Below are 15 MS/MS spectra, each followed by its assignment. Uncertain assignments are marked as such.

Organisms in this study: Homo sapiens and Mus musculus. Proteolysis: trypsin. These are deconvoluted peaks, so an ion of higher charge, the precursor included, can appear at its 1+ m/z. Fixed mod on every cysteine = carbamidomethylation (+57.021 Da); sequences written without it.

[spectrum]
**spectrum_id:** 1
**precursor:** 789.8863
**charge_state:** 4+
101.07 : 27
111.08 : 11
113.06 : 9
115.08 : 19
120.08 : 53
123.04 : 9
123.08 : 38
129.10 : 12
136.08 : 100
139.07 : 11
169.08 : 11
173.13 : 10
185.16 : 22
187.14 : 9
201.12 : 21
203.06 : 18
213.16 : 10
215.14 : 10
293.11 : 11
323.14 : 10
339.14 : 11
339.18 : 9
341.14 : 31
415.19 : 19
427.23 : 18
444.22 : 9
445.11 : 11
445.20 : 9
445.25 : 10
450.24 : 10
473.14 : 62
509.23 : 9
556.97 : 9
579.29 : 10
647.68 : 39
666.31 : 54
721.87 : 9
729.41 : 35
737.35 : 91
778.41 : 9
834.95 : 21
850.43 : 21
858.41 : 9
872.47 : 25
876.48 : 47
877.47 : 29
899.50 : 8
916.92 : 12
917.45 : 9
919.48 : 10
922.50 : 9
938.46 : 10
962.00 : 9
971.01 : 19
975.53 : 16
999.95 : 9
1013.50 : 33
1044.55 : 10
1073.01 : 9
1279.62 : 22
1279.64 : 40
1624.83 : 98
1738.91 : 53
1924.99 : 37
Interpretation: VLSTNTSDNIGGAHFTDTLAQYLASEFQR - 90%
Formula: C137H210N38O48 | Calculated mass: 3155.5160 Da | Neutral mass: 3155.516 Da | Order taken from the database: V1-L2, S3-Q21, F27-R29
What each peak is: {"101.07": "immonium Q", "120.08": "immonium F", "136.08": "immonium Y", "185.16": "a2", "213.16": "b2", "450.24": "y3", "579.29": "y4", "666.31": "y5", "737.35": "y6", "850.43": "y7", "999.95": "b20-NH3++", "1013.50": "y8"}

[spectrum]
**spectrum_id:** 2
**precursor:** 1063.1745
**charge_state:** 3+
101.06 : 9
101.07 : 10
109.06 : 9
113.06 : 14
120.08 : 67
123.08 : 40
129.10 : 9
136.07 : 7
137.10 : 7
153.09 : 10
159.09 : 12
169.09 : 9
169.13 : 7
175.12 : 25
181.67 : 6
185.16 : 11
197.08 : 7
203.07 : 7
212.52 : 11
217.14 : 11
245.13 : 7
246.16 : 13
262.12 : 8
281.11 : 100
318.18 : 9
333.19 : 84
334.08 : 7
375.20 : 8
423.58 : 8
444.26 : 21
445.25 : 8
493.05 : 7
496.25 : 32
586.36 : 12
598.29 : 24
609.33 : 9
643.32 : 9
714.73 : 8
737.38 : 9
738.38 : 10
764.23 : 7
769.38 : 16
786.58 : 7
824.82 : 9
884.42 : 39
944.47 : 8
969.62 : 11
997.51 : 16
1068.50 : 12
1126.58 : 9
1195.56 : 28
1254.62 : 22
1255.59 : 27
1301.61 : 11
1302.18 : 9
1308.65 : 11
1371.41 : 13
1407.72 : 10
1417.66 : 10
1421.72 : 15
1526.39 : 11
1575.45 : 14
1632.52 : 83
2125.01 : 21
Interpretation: FTYRGVDLDQLLDM[+15.9949]SYEQLM[+15.9949]QLYSAR - 99%
Formula: C140H215N35O46S2 | Calculated mass: 3186.5002 Da | Neutral mass: 3186.502 Da | Order taken from the database: F1-Q10, D13-S15, E17-Q18
What each peak is: {"101.07": "immonium Q", "120.08": "immonium F", "136.07": "immonium Y", "175.12": "y1", "246.16": "y2", "333.19": "y3", "496.25": "y4", "598.29": "b10++", "609.33": "y5", "737.38": "y6", "884.42": "y7", "997.51": "y8", "1195.56": "b10", "1254.62": "y10", "1301.61": "y22-H2O++", "1308.65": "b11", "1417.66": "y11", "1421.72": "b12"}

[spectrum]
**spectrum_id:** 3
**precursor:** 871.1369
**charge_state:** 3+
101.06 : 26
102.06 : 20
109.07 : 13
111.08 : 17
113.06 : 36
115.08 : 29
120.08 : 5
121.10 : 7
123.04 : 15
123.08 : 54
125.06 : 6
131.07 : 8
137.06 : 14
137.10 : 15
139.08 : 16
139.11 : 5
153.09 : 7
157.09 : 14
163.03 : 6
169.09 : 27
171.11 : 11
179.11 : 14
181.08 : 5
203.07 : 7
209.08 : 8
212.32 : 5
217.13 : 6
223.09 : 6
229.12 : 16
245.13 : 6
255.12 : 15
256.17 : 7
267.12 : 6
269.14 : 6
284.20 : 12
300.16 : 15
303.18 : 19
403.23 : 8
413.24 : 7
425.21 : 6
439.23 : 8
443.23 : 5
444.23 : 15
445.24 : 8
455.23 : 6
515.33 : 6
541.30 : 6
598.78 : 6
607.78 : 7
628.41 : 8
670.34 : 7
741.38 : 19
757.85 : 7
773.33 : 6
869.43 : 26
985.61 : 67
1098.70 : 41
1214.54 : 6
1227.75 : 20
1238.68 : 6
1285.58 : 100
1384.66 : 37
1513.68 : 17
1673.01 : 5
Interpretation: GLLEQEAGADTEAVELLPFLVLGAR - 99%
Formula: C117H191N29O38 | Calculated mass: 2610.3905 Da | Neutral mass: 2610.389 Da | Order taken from the database: G1-L2, G8-A9, D10-E12, L17-F19, V21-L22, G23-R25
What each peak is: {"102.06": "immonium E", "120.08": "immonium F", "171.11": "b2", "217.13": "internal-PF-CO", "229.12": "internal-VE", "245.13": "internal-PF", "284.20": "b3", "300.16": "internal-EAV", "303.18": "y3", "413.24": "b4", "515.33": "y5", "541.30": "b5", "628.41": "y6", "670.34": "b6", "741.38": "b7", "869.43": "b9", "985.61": "y9", "1098.70": "y10", "1214.54": "b12", "1227.75": "y11", "1285.58": "b13", "1384.66": "b14", "1513.68": "b15"}

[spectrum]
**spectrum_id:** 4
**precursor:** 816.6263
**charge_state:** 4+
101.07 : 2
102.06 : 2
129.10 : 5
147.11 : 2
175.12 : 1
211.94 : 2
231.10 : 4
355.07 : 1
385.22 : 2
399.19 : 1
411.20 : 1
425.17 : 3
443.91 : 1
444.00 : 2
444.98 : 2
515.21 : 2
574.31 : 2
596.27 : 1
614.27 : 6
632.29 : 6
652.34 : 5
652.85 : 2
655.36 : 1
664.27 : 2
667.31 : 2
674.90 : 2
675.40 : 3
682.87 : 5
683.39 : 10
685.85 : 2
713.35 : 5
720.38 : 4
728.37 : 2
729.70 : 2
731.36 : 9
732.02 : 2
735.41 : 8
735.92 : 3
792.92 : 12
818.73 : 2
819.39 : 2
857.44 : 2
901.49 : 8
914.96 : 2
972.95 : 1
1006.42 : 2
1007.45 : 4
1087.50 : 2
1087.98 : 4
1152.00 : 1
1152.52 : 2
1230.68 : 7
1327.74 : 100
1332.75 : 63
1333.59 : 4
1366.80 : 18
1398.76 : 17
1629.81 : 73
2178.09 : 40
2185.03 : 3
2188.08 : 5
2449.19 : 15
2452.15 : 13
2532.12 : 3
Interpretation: GSETSAVVTEEDDDDEDAAPPVIAPRPDHTK - 90%
Formula: C135H211N37O57 | Calculated mass: 3262.4750 Da | Neutral mass: 3262.476 Da | Order taken from the database: G1-V7, T9-E10, P21-D28, H29-T30
What each peak is: {"102.06": "immonium E", "129.10": "y1-H2O", "147.11": "y1", "385.22": "y3", "515.21": "b6-H2O", "614.27": "b7-H2O", "632.29": "b7", "713.35": "b8-H2O", "731.36": "b8", "735.41": "y14++", "792.92": "y15++", "857.44": "y16++", "914.96": "y17++", "1087.50": "y20++", "1152.00": "y21++", "1230.68": "y11", "1327.74": "y12", "1398.76": "y13"}

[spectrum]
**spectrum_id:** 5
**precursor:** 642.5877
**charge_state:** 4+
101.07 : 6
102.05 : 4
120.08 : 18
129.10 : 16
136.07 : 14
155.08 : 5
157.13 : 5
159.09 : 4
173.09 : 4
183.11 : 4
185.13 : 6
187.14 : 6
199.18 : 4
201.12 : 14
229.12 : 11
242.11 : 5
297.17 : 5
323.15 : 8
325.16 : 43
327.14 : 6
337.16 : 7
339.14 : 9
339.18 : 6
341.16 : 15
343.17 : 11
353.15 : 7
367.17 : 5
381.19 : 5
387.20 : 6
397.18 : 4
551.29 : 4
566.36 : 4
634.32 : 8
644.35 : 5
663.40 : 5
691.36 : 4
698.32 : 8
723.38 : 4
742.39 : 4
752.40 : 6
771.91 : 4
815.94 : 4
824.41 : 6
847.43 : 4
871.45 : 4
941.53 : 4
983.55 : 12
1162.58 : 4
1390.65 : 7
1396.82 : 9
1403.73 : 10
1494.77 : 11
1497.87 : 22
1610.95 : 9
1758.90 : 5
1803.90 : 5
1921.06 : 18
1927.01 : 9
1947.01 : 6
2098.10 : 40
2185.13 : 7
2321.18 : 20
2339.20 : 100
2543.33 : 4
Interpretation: LDPGSPELQQVLKHDLVM[+15.9949]NVYR - 90%
Formula: C113H183N31O35S | Calculated mass: 2566.3214 Da | Neutral mass: 2566.322 Da | Order taken from the database: L1-D2, P3-G4, P6-L8, Q10-V11, L12-H14, D15-V17, N19-R22
What each peak is: {"101.07": "immonium Q", "102.05": "immonium E", "136.07": "immonium Y", "155.08": "internal-PG", "201.12": "a2", "229.12": "b2", "242.11": "internal-PGS", "341.16": "y5-NH3++", "381.19": "internal-KHD", "551.29": "y4", "634.32": "y5-CH4SO", "698.32": "y5", "771.91": "b14++", "815.94": "y13++", "871.45": "y14-NH3++", "1403.73": "y11", "1758.90": "y14", "2098.10": "y17", "2185.13": "y18", "2321.18": "y20-H2O", "2339.20": "y20"}

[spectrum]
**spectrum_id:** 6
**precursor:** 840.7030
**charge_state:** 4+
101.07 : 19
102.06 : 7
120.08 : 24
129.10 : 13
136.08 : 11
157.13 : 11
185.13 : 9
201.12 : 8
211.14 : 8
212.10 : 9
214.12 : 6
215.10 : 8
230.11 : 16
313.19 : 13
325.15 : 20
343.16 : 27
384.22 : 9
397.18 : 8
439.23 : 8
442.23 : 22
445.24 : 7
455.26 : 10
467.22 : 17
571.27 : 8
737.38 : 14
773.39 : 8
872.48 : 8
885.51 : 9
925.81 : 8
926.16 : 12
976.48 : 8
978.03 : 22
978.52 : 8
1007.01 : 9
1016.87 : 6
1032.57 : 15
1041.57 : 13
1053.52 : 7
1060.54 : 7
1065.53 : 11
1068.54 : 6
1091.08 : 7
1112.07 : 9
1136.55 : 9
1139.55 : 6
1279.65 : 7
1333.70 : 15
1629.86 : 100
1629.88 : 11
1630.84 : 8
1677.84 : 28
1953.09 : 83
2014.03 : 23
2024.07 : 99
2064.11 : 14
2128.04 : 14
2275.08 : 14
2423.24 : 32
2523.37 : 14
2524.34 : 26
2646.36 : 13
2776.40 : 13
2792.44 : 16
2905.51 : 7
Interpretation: ALQAAIQQLAEAQPEATAKNLLHSLQSSGVGSK - 90%
Formula: C144H243N43O49 | Calculated mass: 3358.7845 Da | Neutral mass: 3358.783 Da | Order taken from the database: A1-L2, Q7-L9, A10-Q13, P14-K33
What each peak is: {"101.07": "immonium Q", "102.06": "immonium E", "129.10": "y1-H2O", "157.13": "a2", "185.13": "b2", "214.12": "internal-GVG", "313.19": "b3", "384.22": "b4", "442.23": "internal-QLAE", "455.26": "b5", "1068.54": "y11-H2O", "2024.07": "y20", "2423.24": "y24", "2646.36": "y26-H2O", "2792.44": "y27", "2905.51": "y28"}

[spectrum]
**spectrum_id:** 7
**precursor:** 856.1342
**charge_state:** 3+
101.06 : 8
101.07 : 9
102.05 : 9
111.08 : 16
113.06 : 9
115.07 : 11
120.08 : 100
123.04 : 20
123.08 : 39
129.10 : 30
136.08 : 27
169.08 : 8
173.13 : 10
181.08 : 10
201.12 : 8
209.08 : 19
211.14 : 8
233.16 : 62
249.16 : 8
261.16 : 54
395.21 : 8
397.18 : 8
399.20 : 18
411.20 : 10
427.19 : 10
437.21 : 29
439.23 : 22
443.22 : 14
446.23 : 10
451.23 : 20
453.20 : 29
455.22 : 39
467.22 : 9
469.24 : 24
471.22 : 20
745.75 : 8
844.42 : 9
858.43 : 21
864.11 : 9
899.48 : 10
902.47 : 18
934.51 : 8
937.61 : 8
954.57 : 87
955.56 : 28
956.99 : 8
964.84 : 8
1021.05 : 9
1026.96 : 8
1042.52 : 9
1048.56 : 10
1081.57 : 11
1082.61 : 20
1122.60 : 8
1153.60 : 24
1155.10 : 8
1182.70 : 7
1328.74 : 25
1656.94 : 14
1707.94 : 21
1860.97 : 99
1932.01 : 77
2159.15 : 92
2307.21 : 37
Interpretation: FLFGGLAGM[+15.9949]GATVFVQPLDLVKNR - 90%
Formula: C119H188N30O31S | Calculated mass: 2565.3778 Da | Neutral mass: 2565.381 Da | Order taken from the database: F1-L2, G4-L6, G10-V13, F14-V15, P17-R24
What each peak is: {"101.07": "immonium Q", "120.08": "immonium F", "173.13": "internal-TV-CO", "201.12": "internal-TV", "211.14": "internal-PL", "233.16": "a2", "261.16": "b2", "902.47": "y16++", "954.57": "y8", "1082.61": "y9", "1153.60": "y22++", "1328.74": "y11", "1656.94": "y15", "1860.97": "y17", "1932.01": "y18", "2159.15": "y21"}

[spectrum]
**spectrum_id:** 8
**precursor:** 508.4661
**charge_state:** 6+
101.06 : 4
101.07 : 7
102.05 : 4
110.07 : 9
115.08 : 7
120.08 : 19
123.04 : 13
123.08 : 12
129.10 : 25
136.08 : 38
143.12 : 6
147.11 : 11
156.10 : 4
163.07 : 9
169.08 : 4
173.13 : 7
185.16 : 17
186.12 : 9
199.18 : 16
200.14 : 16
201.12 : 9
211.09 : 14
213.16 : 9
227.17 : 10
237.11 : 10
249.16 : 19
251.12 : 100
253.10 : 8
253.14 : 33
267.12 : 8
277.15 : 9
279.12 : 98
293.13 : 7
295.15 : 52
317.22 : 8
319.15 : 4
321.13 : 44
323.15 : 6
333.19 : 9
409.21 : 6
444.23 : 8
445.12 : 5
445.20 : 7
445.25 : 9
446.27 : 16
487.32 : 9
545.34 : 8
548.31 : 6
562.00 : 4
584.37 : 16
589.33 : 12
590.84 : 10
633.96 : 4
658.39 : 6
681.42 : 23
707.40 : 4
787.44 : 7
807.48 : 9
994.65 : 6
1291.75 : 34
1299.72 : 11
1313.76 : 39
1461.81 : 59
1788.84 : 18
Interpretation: SLLMSILALIFIMGNSAKEALVWKVLGK - 60%
Neutral mass: 3044.753 Da
What each peak is: {"102.05": "immonium E", "120.08": "immonium F", "129.10": "y1-H2O", "147.11": "y1", "173.13": "a2", "186.12": "y2-H2O", "201.12": "b2", "317.22": "y3", "445.25": "b4"}

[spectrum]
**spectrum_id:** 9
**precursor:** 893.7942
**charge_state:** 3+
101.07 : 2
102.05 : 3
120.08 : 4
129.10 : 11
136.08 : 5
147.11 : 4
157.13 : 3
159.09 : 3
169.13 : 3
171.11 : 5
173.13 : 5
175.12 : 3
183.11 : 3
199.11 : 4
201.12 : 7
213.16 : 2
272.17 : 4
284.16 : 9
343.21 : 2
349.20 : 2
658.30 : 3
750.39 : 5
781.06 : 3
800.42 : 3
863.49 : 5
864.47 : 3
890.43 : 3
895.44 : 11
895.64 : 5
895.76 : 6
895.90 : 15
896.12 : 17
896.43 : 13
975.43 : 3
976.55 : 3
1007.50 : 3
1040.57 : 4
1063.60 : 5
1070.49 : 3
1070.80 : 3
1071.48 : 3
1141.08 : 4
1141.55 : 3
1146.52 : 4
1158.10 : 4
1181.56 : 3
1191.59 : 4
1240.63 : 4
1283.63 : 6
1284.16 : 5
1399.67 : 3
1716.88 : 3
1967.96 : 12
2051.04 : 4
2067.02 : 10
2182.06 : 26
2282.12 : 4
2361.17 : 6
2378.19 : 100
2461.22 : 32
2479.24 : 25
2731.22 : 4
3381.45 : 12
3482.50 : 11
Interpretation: ISTPVDVNNREMM[+15.9949]LSIINSSITTK - 55% / ISTPVDVNNREM[+15.9949]MLSIINSSITTK - 45%
These differ only in where the modification sits.
Neutral mass: 2678.361 Da
What each peak is, assuming the first: {"102.05": "immonium E", "129.10": "y1-H2O", "147.11": "y1", "171.11": "internal-TP-CO", "173.13": "a2", "183.11": "b2-H2O", "199.11": "internal-TP", "201.12": "b2", "284.16": "b3-H2O", "349.20": "y3", "750.39": "y7", "863.49": "y8", "976.55": "y9", "1063.60": "y10", "1141.08": "y20++", "1283.63": "y23++", "1967.96": "y17", "2067.02": "y18", "2182.06": "y19", "2361.17": "y21-NH3", "2378.19": "y21", "2461.22": "y22-H2O", "2479.24": "y22"}

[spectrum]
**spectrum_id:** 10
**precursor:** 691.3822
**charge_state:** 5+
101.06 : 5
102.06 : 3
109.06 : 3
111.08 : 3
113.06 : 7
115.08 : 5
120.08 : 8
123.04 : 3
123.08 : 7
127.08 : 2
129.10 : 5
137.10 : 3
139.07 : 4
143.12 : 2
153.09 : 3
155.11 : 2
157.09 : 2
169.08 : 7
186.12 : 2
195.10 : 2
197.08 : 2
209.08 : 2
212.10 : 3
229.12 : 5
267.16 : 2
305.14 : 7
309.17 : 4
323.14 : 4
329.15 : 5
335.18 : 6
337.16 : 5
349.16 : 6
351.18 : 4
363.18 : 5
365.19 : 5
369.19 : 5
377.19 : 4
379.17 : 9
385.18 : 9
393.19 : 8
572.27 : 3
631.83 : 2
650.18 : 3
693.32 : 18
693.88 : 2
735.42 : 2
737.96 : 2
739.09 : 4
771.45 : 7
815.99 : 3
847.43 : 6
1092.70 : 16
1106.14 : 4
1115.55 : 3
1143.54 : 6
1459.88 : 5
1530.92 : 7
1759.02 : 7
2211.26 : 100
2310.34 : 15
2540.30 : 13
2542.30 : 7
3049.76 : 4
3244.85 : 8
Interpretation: AVKNAIDDGCVVPGAGAVEVALAEALIKYKPSVK - 60%
Neutral mass: 3451.875 Da
What each peak is: {"102.06": "immonium E", "129.10": "y1-H2O", "143.12": "a2", "572.27": "b11++", "1106.14": "y22++", "1143.54": "b11", "1459.88": "y13", "1530.92": "y14", "1759.02": "y16", "2211.26": "y22", "2310.34": "y23"}

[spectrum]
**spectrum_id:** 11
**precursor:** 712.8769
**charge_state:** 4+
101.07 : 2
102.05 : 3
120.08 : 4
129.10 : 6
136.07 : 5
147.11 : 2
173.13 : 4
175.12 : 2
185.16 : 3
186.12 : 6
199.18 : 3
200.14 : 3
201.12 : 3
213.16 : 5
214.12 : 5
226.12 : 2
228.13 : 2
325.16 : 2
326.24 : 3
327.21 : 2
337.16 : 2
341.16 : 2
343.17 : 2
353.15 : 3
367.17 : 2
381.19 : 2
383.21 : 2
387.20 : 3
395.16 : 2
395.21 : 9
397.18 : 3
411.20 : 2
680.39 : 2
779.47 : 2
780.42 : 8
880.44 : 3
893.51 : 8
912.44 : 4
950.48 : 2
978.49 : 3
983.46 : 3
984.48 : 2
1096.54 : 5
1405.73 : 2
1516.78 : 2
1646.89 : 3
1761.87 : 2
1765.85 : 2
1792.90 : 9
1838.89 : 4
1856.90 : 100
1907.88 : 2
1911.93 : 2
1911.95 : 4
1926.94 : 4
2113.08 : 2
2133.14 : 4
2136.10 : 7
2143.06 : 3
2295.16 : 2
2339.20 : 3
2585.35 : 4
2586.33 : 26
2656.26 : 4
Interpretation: NVLLDPQLVPGGGASEM[+15.9949]AVAHALTEKSK - 90%
Formula: C123H206N34O41S | Calculated mass: 2847.4800 Da | Neutral mass: 2847.478 Da | Order taken from the database: N1-V2, L3-Q7, G11-S27
What each peak is: {"101.07": "immonium Q", "102.05": "immonium E", "129.10": "y1-H2O", "147.11": "y1", "185.16": "internal-VL-CO", "186.12": "a2", "213.16": "internal-VL", "214.12": "b2", "226.12": "internal-PQ", "326.24": "internal-VLL", "780.42": "b7", "880.44": "y18++", "893.51": "b8", "978.49": "y20++", "1792.90": "y19-CH4SO", "1838.89": "y19-H2O", "1856.90": "y19"}

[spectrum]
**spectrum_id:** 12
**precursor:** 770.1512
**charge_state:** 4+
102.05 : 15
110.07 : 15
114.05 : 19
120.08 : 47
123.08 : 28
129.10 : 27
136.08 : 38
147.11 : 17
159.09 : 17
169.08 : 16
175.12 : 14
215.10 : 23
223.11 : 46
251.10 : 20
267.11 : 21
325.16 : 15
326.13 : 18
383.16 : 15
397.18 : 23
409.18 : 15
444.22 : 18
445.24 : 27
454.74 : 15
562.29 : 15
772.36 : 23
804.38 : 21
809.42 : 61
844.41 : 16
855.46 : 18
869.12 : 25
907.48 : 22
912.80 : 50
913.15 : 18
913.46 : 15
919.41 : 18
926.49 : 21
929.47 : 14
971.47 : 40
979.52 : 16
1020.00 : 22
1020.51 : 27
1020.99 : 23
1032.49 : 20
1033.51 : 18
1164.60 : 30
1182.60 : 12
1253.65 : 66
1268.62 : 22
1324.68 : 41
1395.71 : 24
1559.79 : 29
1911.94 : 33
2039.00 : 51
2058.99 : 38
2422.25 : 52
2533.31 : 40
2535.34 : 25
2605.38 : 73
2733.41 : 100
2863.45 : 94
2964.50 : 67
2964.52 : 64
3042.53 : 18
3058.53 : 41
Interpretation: [+42.0106]-ATEEAIIRIPPYHYIHVLDQNSNVSR - 90%
Formula: C137H213N39O42 | Calculated mass: 3076.5730 Da | Neutral mass: 3076.576 Da | Order taken from the database: A5-R8, P11-I15, H16-V17, Q20-N21, S22-S25
What each peak is: {"102.05": "immonium E", "110.07": "immonium H", "114.05": "b1", "136.08": "immonium Y", "175.12": "y1", "215.10": "b2", "326.13": "b3-H2O", "454.74": "b8-H2O++", "562.29": "y5", "804.38": "y7", "869.12": "y22+++", "919.41": "y8", "926.49": "b8", "971.47": "y16++", "1020.00": "y17++", "1032.49": "y9", "1268.62": "y11", "2039.00": "y17", "2605.38": "y22", "2863.45": "y24", "2964.52": "y25"}

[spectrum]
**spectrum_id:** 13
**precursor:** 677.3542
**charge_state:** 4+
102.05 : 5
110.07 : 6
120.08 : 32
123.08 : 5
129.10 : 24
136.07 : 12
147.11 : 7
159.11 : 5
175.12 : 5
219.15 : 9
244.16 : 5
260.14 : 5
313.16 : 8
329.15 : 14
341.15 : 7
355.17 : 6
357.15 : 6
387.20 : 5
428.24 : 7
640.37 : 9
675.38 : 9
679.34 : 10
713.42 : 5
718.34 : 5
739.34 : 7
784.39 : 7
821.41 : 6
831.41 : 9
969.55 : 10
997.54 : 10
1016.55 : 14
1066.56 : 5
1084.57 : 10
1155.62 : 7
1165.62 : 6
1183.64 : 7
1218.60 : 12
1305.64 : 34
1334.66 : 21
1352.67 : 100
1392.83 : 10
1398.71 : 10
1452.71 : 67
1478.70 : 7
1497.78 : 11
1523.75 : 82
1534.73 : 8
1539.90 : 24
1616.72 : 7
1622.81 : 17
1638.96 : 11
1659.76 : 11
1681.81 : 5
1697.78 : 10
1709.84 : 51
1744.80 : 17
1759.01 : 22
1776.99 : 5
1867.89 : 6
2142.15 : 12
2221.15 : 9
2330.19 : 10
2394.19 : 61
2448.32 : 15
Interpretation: FVGHTKDVLSVAFSSDNRQIVSGSR - 90%
Formula: C117H188N36O38 | Calculated mass: 2705.3885 Da | Neutral mass: 2705.388 Da | Order taken from the database: F1-L9, S15-D16, N17-S24
What each peak is: {"110.07": "immonium H", "120.08": "immonium F", "175.12": "y1", "219.15": "a2", "428.24": "internal-QIVS", "718.34": "y13-NH3++", "997.54": "b9", "1016.55": "y9", "1066.56": "b10-H2O", "1084.57": "b10", "1165.62": "b11-H2O", "1183.64": "b11", "1218.60": "y11", "1305.64": "y12", "1452.71": "y13", "1523.75": "y14", "1622.81": "y15", "1709.84": "y16"}

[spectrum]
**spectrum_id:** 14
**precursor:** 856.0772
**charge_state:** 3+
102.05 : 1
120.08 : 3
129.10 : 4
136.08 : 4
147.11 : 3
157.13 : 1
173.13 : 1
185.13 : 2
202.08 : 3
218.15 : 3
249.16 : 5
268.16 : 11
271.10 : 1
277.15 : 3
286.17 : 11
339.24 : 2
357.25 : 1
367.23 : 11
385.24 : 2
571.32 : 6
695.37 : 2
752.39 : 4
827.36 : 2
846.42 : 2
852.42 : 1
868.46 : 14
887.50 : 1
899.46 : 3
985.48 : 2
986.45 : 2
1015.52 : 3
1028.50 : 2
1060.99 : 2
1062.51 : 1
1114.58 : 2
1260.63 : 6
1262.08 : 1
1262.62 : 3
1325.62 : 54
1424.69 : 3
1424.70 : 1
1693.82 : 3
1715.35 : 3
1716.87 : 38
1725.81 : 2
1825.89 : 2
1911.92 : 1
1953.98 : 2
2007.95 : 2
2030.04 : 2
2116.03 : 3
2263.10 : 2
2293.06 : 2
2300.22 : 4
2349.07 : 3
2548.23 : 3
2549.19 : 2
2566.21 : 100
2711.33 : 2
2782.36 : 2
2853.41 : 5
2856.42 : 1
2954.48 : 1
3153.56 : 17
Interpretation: SSEFYKVTTEEYQKAAEEVEAK - 90%
Formula: C113H172N26O42 | Calculated mass: 2565.2122 Da | Neutral mass: 2565.210 Da | Order taken from the database: S1-E3, Y5-V7, T8-K14, A15-E18, V19-E20
What each peak is: {"102.05": "immonium E", "120.08": "immonium F", "129.10": "y1-H2O", "136.08": "immonium Y", "147.11": "y1", "218.15": "y2", "846.42": "y8", "1060.99": "b18++", "1725.81": "y15", "2116.03": "y18", "2263.10": "y19", "2349.07": "b20", "2566.21": "parent"}

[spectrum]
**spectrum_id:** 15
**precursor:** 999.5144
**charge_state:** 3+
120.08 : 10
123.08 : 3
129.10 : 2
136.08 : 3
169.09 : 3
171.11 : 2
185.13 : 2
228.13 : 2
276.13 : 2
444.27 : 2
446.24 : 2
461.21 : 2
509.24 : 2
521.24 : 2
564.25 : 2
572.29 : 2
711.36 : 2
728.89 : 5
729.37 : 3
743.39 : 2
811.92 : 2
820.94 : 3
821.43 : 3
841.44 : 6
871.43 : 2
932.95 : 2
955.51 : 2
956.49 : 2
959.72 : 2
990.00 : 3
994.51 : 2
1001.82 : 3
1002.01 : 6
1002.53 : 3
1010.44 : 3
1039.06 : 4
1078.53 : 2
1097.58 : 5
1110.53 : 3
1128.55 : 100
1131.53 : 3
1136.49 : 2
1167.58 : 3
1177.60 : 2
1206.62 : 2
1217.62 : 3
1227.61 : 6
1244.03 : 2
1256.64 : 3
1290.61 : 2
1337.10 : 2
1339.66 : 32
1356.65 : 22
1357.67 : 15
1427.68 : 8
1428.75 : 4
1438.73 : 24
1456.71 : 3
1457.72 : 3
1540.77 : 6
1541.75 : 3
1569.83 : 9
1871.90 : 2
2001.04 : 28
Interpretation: FQNAPRETLAQTVLAEVPTQMVSYFR - 90%
Formula: C134H210N36O40S | Calculated mass: 2995.5226 Da | Neutral mass: 2995.521 Da | Order taken from the database: F1-Q2, N3-A4, P5-Q11, P18-V22, S23-R26
What each peak is: {"120.08": "immonium F", "136.08": "immonium Y", "185.13": "internal-LA", "276.13": "b2", "461.21": "b4", "572.29": "y4", "728.89": "b13++", "811.92": "b15-H2O++", "820.94": "b15++", "1110.53": "y9-H2O", "1128.55": "y9", "1227.61": "y10", "1256.64": "b11", "1339.66": "b12-H2O", "1356.65": "y11", "1357.67": "b12", "1427.68": "y12", "1438.73": "b13-H2O", "1540.77": "y13", "1569.83": "b14"}